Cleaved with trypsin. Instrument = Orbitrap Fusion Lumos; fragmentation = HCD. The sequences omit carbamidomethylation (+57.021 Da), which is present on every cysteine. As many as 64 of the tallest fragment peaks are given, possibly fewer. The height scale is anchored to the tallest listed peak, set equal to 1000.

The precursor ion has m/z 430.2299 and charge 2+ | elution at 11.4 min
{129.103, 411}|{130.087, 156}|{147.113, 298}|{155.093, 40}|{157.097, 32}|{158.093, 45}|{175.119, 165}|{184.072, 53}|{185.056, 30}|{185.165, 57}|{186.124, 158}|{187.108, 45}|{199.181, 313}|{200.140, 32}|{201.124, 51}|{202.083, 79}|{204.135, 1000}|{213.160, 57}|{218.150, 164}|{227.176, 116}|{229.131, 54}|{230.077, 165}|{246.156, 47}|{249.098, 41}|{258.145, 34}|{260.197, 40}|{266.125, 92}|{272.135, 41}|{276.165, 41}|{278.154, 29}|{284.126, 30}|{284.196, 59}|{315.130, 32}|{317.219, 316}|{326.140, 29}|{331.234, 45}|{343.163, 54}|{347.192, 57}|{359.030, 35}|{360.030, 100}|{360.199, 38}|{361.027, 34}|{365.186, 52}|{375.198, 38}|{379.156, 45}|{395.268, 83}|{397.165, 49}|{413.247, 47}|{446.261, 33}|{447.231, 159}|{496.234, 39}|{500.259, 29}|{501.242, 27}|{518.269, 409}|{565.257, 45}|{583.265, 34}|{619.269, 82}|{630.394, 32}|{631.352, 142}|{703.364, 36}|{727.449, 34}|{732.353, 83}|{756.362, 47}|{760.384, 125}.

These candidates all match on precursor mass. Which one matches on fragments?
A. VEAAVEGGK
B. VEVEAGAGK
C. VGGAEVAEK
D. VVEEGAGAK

C.

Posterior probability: 98%
Fragment assignments: 129.10 is a2 | 147.11 is y1 | 186.12 is a3 | 130.09 is y1-NH3 | 760.38 is y8 | 347.19 is y3 | 703.36 is y7 | 258.15 is y2-H2O | 446.26 is y4 | 157.10 is b2 | 315.13 is internal GGAE
Further peaks fit a co-eluting peptide: NDIASANR, charge 2, m/z 430.71; its peaks: 175.12 is y1 | 230.08 is b2 | 343.16 is b3 | 360.20 is y3 | 447.23 is y4 | 518.27 is y5 | 631.35 is y6